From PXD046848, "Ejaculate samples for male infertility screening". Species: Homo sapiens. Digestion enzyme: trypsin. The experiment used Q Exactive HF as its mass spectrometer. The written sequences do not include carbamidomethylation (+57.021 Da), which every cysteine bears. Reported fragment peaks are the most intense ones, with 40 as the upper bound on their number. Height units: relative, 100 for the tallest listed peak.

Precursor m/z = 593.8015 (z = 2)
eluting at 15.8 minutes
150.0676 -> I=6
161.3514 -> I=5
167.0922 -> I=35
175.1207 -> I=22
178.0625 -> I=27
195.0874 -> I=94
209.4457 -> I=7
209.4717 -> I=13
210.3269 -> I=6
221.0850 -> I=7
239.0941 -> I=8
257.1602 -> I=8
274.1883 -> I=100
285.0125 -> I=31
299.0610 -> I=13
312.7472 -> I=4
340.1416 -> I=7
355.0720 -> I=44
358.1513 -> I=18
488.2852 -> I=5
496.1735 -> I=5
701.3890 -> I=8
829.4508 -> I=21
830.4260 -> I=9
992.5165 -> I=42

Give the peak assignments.
274.1883 = y2+, 195.0874 = b2+, 992.5165 = y8+, 167.0922 = a2+, 175.1207 = y1+, 829.4508 = y7+, 358.1513 = b3+, 257.1602 = y2-NH3+, 701.3890 = y6+, 340.1416 = b3-H2O+, 488.2852 = y4+

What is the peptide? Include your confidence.
GHYQNVVDVR
Probability correct: 0.99
Alternatives: none

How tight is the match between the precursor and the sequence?
Taking 593.8018 as the calculated m/z, the error equals -0.5 ppm.

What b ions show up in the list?
b2 and b3.

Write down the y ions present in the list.
y1, y2, y4, y6, y7 and y8.